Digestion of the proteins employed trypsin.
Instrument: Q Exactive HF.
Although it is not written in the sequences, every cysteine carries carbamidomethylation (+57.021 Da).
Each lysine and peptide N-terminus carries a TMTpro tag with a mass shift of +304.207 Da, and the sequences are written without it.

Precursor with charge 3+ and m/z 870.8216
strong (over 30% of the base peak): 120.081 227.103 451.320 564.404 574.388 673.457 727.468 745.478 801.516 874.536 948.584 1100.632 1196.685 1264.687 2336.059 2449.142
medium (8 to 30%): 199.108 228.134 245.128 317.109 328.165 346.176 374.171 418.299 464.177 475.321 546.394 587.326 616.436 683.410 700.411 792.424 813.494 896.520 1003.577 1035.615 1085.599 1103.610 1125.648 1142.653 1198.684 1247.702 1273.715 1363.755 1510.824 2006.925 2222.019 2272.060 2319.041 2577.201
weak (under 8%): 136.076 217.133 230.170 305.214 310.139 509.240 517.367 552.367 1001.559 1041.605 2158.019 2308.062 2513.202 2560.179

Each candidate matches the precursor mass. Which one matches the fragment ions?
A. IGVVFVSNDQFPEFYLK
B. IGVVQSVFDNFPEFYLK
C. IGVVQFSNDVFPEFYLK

C: IGVVQFSNDVFPEFYLK. Ion types: b and y; matched: 13 for A, 14 for B and 17 for C.

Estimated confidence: very high, 99%
Peaks accounted for: F immonium = 120.081 | Y immonium = 136.076 | int. PE-CO = 199.108 | int. FP-CO = 217.133 | int. PE = 227.103 | int. VQ = 228.134 | int. FP = 245.128 | cleaved tag = 305.214 | int. SND = 317.109 | int. FPE = 374.171 | b1 = 418.299 | y1 = 451.320 | int. FSND = 464.177 | b2 = 475.321 | a3 = 546.394 | y2 = 564.404 | b3 = 574.388 | b4 = 673.457 | y3 = 727.468 | b5 = 801.516 | y4 = 874.536 | b6 = 948.584 | y5 = 1003.577 | b7 = 1035.615 | y6 = 1100.632 | y7 = 1247.702 | b9 = 1264.687 | b10 = 1363.755 | b11 = 1510.824